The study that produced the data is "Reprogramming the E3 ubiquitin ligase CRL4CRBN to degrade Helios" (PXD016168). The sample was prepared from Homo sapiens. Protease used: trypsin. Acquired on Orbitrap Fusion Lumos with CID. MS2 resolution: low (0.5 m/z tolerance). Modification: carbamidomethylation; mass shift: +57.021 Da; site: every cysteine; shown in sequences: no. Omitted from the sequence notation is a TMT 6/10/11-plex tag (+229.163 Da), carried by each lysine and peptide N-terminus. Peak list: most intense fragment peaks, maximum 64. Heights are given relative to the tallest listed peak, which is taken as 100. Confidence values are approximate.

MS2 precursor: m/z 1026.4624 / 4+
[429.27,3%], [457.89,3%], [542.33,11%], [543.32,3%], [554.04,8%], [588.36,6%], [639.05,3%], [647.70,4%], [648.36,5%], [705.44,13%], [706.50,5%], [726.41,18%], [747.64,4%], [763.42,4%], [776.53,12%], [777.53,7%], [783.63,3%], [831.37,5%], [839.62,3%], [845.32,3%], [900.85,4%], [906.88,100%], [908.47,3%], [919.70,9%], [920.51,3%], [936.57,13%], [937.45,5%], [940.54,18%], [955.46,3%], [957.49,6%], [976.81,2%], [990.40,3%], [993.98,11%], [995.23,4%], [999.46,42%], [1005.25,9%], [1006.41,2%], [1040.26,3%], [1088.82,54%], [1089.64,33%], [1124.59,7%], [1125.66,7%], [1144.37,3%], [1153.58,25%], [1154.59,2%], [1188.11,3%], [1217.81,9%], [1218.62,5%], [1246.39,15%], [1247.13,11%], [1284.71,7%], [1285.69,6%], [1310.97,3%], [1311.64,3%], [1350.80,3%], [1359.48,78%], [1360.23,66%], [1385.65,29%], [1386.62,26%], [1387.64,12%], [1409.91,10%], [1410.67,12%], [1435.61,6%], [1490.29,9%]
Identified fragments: b2 at 429.27, b3 at 542.33, b3 iso1 at 543.32, b4 at 705.44, b4 iso1 at 706.50, y17^3+ at 726.41, b5 at 776.53, y22^3+ at 906.88, a6 at 908.47, y13^2+ at 919.70, b6 at 936.57, y23^3+ at 940.54, y17^2+ at 1088.82, b8 at 1124.59, b8 iso1 at 1125.66, y19^2+ at 1217.81, y20^2+ at 1246.39, b9 at 1284.71, b9 iso1 at 1285.69, y22^2+ at 1359.48, b10 at 1385.65, b10 iso1 at 1386.62, y23^2+ at 1409.91
Match: QALYACSTCTPEGEEPAGICLACSYECHGSHK selected as M+1 (unlikely)